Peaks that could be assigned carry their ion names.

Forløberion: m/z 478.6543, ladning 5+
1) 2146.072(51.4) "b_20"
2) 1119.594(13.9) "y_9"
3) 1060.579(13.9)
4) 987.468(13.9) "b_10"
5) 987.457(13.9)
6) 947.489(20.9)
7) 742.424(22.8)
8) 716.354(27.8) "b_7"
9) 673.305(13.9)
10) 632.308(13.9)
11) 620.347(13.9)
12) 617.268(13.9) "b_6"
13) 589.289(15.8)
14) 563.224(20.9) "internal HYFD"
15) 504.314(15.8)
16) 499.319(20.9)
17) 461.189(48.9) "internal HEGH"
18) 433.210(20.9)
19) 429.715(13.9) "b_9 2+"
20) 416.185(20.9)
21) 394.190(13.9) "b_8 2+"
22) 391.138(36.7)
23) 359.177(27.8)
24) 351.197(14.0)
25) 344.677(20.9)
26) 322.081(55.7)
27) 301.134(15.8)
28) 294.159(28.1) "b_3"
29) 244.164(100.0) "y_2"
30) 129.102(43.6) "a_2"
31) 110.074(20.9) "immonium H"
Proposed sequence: GVHEGHVAAEVIAGKKHYFDPK
How sure: fairly high
Runners-up: none in contention
Modified residues: none; Chemical formula: C109H165N31O30; Matched intensity: 52%; Bond coverage: 8 of 21; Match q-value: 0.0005; Organism: Escherichia coli; Stretches of unproven order: G1-H3, E4-H6, V11-A13, G14-D20, P21-K22

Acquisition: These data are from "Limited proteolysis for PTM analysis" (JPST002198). A mycobacterial DNA-binding protein with a long lysine-rich intrinsically disordered region was analysed for post-translational modifications by limited trypsin proteolysis. The native mycobacterial protein was compared with a recombinant version expressed in E. coli, which lacked the lysine methylation. Enzymatic digestion was performed using trypsin. The measurements were made on TripleTOF 5600.